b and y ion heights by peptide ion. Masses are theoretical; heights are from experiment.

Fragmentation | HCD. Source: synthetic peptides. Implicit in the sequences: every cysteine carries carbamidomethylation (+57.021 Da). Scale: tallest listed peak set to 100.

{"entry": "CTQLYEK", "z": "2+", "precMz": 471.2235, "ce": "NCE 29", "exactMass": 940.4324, "mz_values": [147.113, 262.086, 276.155, 390.144, 439.219, 503.228, 552.303, 680.361, 781.409], "intensity_values": [100, 25, 46, 33, 75, 15, 49, 59, 42], "ion": ["y1", "b2", "y2", "b3", "y3", "b4", "y4", "y5", "y6"]}

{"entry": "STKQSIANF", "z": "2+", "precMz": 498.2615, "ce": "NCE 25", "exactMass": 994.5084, "mz_values": [166.086, 189.087, 280.129, 317.182, 323.182, 351.166, 358.701, 415.722, 445.241, 464.250, 532.273, 645.357, 679.341, 716.394, 807.436, 830.437, 908.484], "intensity_values": [100, 33, 100, 8, 8, 30, 13, 30, 22, 8, 22, 67, 7, 93, 48, 57, 5], "ion": ["y1", "b2", "y2", "b3", "b6^2", "y3", "b7^2", "b8^2", "b4", "y4", "b5", "b6", "y6", "b7", "y7", "b8", "y8"]}

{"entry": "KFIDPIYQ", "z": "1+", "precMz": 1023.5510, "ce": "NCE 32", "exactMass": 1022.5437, "mz_values": [147.076, 276.171, 310.140, 389.255, 504.282, 520.277, 601.334, 635.304, 714.419, 877.482], "intensity_values": [13, 7, 100, 26, 97, 89, 13, 16, 38, 38], "ion": ["y1", "b2", "y2", "b3", "b4", "y4", "b5", "y5", "b6", "b7"]}

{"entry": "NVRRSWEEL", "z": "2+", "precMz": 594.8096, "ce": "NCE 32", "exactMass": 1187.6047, "mz_values": [132.102, 214.119, 261.145, 263.664, 307.180, 370.220, 390.187, 400.220, 464.741, 488.254, 526.321, 529.262, 537.788, 613.353, 819.400], "intensity_values": [35, 11, 9, 8, 18, 9, 4, 7, 77, 3, 7, 100, 14, 3, 16], "ion": ["y1", "b2", "y2", "b4^2", "b5^2", "b3", "y3", "b6^2", "b7^2", "y7^2", "b4", "b8^2", "y8^2", "b5", "y6"]}

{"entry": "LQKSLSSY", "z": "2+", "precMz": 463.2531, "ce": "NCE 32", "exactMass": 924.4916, "mz_values": [182.081, 242.150, 269.113, 356.145, 370.245, 457.277, 469.229, 570.361, 657.393, 684.356, 812.415], "intensity_values": [100, 19, 34, 4, 4, 8, 3, 4, 5, 51, 13], "ion": ["y1", "b2", "y2", "y3", "b3", "b4", "y4", "b5", "b6", "y6", "y7"]}

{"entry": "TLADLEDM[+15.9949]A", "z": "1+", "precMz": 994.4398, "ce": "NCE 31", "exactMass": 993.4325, "mz_values": [215.139, 237.090, 286.176, 352.117, 401.203, 481.160, 514.287, 594.244, 643.330, 758.357], "intensity_values": [79, 37, 18, 47, 100, 16, 19, 23, 13, 22], "ion": ["b2", "y2", "b3", "y3", "b4", "y4", "b5", "y5", "b6", "b7"]}